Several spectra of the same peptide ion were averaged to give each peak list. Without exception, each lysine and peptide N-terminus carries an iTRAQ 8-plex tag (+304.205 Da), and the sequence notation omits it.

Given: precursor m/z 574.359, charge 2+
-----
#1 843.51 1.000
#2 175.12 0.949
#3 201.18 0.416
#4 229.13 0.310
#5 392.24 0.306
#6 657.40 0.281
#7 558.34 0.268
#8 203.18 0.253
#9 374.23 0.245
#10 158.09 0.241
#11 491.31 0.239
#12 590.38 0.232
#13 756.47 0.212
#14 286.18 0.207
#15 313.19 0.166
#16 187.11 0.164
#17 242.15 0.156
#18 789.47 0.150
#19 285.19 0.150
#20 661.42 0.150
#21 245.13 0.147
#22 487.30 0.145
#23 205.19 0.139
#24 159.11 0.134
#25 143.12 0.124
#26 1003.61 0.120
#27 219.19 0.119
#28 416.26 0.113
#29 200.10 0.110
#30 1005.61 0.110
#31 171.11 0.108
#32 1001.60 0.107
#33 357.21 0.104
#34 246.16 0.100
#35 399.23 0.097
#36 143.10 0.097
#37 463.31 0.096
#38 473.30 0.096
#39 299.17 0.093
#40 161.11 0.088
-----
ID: SVVAAGLAR
Confidence: 0.99
PTMs: only the fixed ones; Explained intensity: 57%; Bonds covered: 8 of 8; Organism: Arabidopsis thaliana
Interpreted peaks:
- internal VA-CO, 143.12
- y1-NH3, 158.09
- internal VA, 171.11
- y1, 175.12
- internal AAG, 200.10
- y2-NH3, 229.13
- internal VAA, 242.15
- y2, 246.16
- internal VAAG, 299.17
- internal AAGL, 313.19
- b1, 392.24
- y4-NH3, 399.23
- y4, 416.26
- a2, 463.31
- b2-H2O, 473.30
- y5, 487.30
- b2, 491.31
- y6, 558.34
- b3, 590.38
- y7, 657.40
- b4, 661.42
- y8, 756.47
- b6, 789.47

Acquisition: The sample under study is from Arabidopsis thaliana. Fragmentation | HCD.